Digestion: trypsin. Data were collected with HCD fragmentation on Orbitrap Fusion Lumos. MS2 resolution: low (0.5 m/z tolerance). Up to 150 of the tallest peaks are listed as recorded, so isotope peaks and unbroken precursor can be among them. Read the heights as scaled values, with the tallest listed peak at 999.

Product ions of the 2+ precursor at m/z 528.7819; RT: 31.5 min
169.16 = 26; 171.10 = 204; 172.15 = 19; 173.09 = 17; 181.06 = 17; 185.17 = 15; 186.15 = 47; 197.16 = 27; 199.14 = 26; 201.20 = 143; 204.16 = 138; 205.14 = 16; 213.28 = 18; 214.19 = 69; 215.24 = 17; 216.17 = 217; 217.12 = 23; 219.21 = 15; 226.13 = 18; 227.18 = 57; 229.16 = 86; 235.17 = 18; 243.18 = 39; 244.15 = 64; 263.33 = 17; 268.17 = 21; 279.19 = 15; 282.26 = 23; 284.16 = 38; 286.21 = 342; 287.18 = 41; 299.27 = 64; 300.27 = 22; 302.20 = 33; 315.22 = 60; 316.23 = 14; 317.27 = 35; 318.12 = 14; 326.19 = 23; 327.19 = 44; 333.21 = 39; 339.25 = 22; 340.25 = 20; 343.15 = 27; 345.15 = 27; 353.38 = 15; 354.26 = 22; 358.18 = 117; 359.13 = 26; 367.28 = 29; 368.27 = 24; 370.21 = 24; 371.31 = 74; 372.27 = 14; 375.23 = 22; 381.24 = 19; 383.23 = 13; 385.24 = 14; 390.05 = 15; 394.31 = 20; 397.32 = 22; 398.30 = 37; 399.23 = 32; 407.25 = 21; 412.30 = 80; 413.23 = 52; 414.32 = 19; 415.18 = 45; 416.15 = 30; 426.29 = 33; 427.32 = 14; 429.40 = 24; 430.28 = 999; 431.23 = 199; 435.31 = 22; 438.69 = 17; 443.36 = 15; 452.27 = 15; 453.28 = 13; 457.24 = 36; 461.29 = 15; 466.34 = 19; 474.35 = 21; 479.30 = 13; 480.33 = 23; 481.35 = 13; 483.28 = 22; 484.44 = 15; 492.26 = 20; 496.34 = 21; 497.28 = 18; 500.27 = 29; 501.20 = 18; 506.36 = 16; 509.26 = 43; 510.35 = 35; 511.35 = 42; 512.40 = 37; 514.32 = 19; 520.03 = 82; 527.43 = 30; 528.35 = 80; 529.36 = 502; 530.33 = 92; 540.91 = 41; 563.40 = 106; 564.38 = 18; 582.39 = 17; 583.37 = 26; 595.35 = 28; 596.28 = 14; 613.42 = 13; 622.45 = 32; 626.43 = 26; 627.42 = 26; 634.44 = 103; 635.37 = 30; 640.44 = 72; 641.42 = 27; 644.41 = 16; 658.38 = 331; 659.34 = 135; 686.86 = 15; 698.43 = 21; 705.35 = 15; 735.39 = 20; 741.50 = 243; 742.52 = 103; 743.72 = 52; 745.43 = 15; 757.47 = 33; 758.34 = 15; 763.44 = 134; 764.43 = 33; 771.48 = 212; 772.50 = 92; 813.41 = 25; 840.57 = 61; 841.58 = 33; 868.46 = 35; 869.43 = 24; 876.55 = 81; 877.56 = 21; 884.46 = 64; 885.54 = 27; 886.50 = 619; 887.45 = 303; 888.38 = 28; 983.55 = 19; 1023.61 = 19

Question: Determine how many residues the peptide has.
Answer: Length: 10 residues.

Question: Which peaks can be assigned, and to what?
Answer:
y2 204.16
y3 333.21
y4 430.28
y6 658.38
y7 771.48
y8 886.50
b2 171.10
b3 286.21
b6 627.42
y2-H2O 186.15
y3-H2O 315.22
y4-H2O 412.30
y5-H2O 511.35
y6-H2O 640.44
y8-H2O 868.46
b3-H2O 268.17
a4 371.31
precursor-H2O^2 520.03
y4 iso1 431.23
y6 iso1 659.34
y7 iso1 772.50
y8 iso1 887.45

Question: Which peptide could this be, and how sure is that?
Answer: GIDLEVPEGK, 99%

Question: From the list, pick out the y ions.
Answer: y2, y3, y4, y6, y7 and y8.

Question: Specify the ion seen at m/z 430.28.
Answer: That peak, m/z 430.28, is y4: the last 4 residues (PEGK), charge 1+.

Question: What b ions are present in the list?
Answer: b2, b3 and b6.

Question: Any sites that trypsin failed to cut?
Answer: Zero missed sites.